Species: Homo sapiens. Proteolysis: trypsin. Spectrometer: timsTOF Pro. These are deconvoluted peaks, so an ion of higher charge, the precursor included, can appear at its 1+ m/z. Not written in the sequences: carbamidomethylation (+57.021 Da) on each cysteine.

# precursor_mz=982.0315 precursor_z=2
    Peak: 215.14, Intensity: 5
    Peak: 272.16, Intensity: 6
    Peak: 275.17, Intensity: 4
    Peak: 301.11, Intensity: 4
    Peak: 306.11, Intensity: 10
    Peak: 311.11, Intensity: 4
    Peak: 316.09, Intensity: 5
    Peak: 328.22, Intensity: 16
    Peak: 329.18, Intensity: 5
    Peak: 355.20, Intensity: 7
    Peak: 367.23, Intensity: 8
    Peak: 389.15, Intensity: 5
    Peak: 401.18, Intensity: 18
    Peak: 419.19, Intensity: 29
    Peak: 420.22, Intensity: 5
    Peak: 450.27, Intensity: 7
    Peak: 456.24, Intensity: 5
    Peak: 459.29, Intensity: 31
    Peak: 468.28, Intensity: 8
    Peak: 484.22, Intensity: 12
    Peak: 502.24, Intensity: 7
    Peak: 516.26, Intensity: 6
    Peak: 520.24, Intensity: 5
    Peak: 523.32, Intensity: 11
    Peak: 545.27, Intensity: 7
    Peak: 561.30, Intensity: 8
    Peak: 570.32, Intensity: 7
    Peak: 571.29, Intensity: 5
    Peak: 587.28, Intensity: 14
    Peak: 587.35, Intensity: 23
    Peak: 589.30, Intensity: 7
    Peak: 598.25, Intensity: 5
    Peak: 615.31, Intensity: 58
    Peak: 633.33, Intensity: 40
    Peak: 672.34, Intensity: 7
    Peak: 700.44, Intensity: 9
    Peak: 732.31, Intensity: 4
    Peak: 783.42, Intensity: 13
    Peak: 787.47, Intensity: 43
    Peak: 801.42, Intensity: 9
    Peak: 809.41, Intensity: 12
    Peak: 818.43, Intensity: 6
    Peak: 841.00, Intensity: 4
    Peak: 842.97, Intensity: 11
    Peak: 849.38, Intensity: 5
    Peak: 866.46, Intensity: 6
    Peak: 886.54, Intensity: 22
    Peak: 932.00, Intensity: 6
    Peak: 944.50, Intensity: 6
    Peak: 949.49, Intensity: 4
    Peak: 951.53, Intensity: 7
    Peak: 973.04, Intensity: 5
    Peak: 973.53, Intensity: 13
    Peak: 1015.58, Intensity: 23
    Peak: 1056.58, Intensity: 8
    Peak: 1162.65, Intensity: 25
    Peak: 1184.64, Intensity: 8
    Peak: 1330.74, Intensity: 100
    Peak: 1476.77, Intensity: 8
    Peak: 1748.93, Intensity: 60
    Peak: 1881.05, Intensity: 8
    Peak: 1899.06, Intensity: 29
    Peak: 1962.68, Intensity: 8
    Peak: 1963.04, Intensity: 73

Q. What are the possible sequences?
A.
  TILGTM[Oxidation]PAFEVSLQALQK	0.99

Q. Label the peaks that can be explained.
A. 275.17 is y2; 459.29 is y4; 587.35 is y5; 700.44 is y6; 787.47 is y7; 886.54 is y8; 1015.58 is y9; 1162.65 is y10; 1330.74 is y12; 818.43 is y15(2+); 1748.93 is y16; 215.14 is b2; 328.22 is b3; 633.33 is b6; 801.42 is b8; 570.32 is y5-NH3; 809.41 is y15-H2O(2+); 866.46 is y16-NH3(2+); 367.23 is b4-H2O; 468.28 is b5-H2O; 615.31 is b6-H2O; 783.42 is b8-H2O; 973.04 is precursor-H2O(2+); 973.53 is precursor-NH3(2+); 272.16 is int LGT; 329.18 is int SLQ; 419.19 is int LGTM[Oxidation]